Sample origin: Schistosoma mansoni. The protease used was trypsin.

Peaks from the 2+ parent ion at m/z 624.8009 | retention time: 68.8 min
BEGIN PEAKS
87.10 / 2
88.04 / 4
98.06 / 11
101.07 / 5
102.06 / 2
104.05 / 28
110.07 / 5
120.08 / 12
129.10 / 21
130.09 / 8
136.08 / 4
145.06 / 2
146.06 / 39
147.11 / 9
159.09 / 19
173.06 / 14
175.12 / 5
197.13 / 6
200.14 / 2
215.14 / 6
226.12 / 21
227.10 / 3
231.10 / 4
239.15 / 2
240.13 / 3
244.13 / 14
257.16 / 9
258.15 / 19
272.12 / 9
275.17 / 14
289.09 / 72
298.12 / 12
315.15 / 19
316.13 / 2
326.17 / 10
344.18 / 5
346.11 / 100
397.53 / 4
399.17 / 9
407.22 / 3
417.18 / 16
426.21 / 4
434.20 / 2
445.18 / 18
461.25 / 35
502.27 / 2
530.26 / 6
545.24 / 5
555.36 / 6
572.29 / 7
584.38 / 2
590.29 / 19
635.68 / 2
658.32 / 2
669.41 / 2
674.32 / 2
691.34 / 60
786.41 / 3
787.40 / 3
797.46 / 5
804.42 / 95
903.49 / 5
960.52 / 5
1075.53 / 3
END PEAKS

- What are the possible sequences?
  (ac)-MDGVITEWQK (0.99)

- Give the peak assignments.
  88.04 (immonium D); 101.07 (immonium Q); 102.06 (immonium E); 104.05 (immonium M); 129.10 (y1-H2O); 130.09 (y1-NH3); 145.06 (int DG-CO); 146.06 (a1); 147.11 (y1); 159.09 (immonium W); 173.06 (int DG); 197.13 (int IT-H2O); 215.14 (int IT); 231.10 (int TE); 257.16 (y2-H2O); 258.15 (y2-NH3); 272.12 (int DGV); 275.17 (y2); 289.09 (b2); 298.12 (int EW-H2O); 315.15 (int WQ); 316.13 (int EW); 326.17 (int ITE-H2O); 344.18 (int ITE); 346.11 (b3); 417.18 (a4); 445.18 (b4); 461.25 (y3); 530.26 (int ITEW); 545.24 (int TEWQ); 572.29 (y4-H2O); 590.29 (y4); 674.32 (y5-NH3); 691.34 (y5); 786.41 (y6-H2O); 787.40 (y6-NH3); 804.42 (y6); 903.49 (y7); 960.52 (y8); 1075.53 (y9)

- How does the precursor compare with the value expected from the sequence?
  The error is +1.3 ppm, given a calculated m/z of 624.8001.

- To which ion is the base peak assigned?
  The ion b3 accounts for m/z 346.11: the first 3 residues (MDG), charge 1+.

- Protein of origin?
  Regulator of microtubule dynamics protein 1 (A0A3Q0KIZ5), residues 1 to 10.